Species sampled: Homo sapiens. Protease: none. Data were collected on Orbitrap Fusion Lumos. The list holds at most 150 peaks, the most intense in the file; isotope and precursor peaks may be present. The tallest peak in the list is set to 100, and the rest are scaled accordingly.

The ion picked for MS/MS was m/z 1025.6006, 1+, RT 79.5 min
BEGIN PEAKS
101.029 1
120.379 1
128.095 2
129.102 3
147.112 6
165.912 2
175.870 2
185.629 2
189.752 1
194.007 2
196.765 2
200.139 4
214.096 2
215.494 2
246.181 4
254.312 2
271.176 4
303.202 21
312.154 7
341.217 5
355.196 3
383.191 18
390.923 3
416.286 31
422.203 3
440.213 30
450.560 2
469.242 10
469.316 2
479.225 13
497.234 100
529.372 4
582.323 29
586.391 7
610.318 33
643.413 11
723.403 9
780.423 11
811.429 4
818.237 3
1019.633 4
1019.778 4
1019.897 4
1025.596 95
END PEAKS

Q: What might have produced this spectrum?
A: (-17.03)-QSLAGGIIGVK
ID confidence: 99%
Could also be: none close

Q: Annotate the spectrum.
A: y1-H2O 129.102, y1 147.112, y2 246.181, y3 303.202, b3 312.154, GGII internal 341.217, a4 355.196, b4 383.191, y4 416.286, b5-H2O 422.203, b5 440.213, a6 469.242, b6-H2O 479.225, b6 497.234, y5 529.372, a7 582.323, y6 586.391, b7 610.318, y7 643.413, b8 723.403, b9 780.423, parent 1025.596

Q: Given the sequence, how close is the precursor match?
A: Calculated m/z 1025.5990 implies an error of +1.6 ppm.

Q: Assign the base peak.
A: m/z 497.234 is due to b6, that is, the first 6 residues (QSLAGG), charge 1+.